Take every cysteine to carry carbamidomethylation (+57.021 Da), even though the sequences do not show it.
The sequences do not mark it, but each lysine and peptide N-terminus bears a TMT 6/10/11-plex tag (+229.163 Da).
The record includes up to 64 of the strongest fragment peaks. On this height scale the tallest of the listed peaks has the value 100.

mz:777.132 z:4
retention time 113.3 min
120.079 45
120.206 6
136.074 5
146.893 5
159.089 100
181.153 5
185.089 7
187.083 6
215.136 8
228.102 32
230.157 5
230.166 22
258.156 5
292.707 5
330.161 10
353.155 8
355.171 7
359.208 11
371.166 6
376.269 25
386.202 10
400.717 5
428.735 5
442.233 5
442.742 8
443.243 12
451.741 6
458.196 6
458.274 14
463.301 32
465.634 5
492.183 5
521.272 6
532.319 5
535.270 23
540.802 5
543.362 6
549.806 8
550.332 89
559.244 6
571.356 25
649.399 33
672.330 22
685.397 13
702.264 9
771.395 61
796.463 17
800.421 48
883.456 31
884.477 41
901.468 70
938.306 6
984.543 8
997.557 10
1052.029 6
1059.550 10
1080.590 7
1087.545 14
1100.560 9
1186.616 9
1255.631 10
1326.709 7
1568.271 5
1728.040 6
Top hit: EVLNDTWVSFPSWSEDSTFVSSK (99%)
Modifications: only the fixed ones | Elemental formula: C136[13C]8H211N29[15N]2O45 | Calculated monoisotopic mass: 3104.5384 Da | Explained intensity: 63% | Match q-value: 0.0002 | Precursor neutral mass: 3104.499 Da
What each peak is: 120.079 [F immonium], 159.089 [W immonium], 185.089 [int. PS], 230.166 [whole tag], 353.155 [int. PSW-H2O], 359.208 [b1+], 371.166 [int. PSW], 376.269 [y1+], 458.196 [int. PSWS], 458.274 [b2+], 463.301 [y2+], 532.319 [y3-H2O+], 543.362 [a3+], 550.332 [y3+], 571.356 [b3+], 649.399 [y4+], 685.397 [b4+], 702.264 [int. PSWSED], 796.463 [y5+], 800.421 [b5+], 883.456 [b6-H2O+], 901.468 [b6+], 984.543 [y7+], 1059.550 [a7+], 1087.545 [b7+], 1186.616 [b8+], 1255.631 [b9-H2O+]

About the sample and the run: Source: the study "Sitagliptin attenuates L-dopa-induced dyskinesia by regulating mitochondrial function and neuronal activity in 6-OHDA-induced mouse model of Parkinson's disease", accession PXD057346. Origin (species): Mus musculus. Conditions of this sample: run type: fraction series; material: striatum; mixed conditions: vehicle + L-dopa and sitagliptin + L-dopa; fraction: fraction 05. Cleaved with trypsin. Fragmentation was carried out by HCD, with Orbitrap Exploris 240 as the instrument.